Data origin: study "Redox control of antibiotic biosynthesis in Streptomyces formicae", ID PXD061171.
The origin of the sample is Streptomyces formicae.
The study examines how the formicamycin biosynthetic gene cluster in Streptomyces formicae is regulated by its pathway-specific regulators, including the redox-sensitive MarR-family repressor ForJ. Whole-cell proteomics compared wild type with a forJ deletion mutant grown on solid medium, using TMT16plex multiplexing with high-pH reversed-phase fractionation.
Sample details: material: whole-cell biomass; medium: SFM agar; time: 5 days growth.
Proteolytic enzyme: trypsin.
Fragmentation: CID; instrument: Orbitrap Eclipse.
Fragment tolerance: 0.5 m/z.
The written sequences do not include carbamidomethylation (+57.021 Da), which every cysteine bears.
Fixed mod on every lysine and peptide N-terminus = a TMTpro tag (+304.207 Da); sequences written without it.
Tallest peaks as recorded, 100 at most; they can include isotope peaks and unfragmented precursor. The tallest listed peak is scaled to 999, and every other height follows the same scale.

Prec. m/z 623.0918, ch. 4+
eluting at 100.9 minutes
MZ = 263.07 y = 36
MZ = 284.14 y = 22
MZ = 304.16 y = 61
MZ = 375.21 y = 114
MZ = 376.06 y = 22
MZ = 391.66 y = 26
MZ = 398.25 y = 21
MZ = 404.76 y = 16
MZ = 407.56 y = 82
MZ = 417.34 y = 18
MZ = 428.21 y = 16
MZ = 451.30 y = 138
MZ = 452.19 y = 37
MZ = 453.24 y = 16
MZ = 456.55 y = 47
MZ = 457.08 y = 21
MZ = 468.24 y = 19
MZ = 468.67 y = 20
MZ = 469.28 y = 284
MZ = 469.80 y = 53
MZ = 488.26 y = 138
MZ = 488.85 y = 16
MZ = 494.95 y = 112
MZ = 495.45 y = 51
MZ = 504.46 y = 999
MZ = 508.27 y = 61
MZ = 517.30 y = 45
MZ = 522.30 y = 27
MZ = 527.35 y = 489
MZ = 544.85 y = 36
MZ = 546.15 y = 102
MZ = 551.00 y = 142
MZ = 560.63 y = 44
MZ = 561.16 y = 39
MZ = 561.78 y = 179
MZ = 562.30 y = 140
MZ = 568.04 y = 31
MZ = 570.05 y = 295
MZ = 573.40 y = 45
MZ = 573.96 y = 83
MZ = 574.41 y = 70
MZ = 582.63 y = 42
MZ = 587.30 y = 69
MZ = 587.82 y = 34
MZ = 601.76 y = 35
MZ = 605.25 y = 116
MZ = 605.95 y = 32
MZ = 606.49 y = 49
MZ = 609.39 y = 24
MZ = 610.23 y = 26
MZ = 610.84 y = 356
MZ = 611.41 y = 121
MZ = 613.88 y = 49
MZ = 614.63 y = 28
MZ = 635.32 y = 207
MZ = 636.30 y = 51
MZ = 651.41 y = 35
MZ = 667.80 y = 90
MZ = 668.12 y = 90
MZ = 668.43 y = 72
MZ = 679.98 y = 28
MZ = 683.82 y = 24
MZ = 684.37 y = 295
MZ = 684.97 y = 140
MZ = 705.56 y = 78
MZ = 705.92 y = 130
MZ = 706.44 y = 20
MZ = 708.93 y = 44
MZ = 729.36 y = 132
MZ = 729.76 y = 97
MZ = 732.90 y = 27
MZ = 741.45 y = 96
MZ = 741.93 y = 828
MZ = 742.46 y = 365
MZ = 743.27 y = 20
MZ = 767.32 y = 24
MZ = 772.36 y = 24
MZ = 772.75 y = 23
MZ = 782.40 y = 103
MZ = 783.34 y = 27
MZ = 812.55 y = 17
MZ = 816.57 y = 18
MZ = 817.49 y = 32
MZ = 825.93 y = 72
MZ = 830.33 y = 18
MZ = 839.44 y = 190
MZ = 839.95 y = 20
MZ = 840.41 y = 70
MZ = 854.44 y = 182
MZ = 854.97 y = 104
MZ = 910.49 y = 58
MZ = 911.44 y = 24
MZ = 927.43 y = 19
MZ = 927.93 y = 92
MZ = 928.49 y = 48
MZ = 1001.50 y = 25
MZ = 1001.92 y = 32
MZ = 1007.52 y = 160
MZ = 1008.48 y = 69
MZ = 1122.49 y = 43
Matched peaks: y(2) = 304.16 | y(3) = 375.21 | y(4) = 488.26 | y(5) = 635.32 | y(6) = 782.40 | y(7) = 839.44 | y(8) = 910.49 | y(9) = 1007.52 | y(9)²⁺ = 504.46 | y(10) = 1122.49 | y(10)²⁺ = 561.78 | b(3)²⁺ = 469.28 | b(5)²⁺ = 610.84 | b(6)²⁺ = 684.37 | b(7)²⁺ = 741.93 | b(9)²⁺ = 825.93 | b(10)²⁺ = 854.44 | b(11)²⁺ = 927.93 | b(12)²⁺ = 1001.50 | y(3) M+1 = 376.06 | y(5) M+1 = 636.30 | y(6) M+1 = 783.34 | y(8) M+1 = 911.44 | y(9) M+1 = 1008.48
Proposed sequence: KAEPWFDPAGFFLAER [very high]
Modifications: only the fixed ones
Elemental formula: C107[13C]14H175N23[15N]4O29
Calculated mass: 2488.3400 Da
Intensity explained: 48%
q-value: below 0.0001
Protein match: Mycothiol acetyltransferase (mshD, A0A291QAJ3)
Residues: 209-224
Species: Streptomyces formicae
Residues the ladder does not order: K1-E3, P4-W5, E15-R16